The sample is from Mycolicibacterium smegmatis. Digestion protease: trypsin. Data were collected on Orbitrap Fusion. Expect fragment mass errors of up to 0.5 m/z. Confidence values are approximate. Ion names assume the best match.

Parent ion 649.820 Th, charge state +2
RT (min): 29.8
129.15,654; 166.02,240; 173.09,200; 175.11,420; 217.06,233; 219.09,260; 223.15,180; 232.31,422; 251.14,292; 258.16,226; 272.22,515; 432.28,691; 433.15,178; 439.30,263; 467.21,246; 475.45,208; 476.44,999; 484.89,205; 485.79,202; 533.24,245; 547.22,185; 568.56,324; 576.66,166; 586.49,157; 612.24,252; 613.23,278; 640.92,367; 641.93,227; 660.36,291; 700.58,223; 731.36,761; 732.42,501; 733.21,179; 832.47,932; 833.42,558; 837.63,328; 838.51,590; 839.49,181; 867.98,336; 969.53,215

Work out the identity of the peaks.
175.11 y1 +R, 232.31 y2 +G, 432.28 y4 +AE, 547.22 y5 +D, 660.36 y6 +I, 731.36 y7 +A, 832.47 y8 +T, 969.53 y9 +H, 217.06 b2 +TD, 467.21 b4 +LH, 439.30 a4, 640.92 precursor-H2O++, 433.15 y4 M+1, 833.42 y8 M+1

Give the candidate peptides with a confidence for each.
TDLHTAIDAEGR
Estimated probability: 99%
Runners-up: none

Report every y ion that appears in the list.
y1, y2, y4, y5, y6, y7, y8 and y9.

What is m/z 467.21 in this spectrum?
The signal at m/z 467.21 is annotated b4: the first 4 residues (TDLH), charge 1+.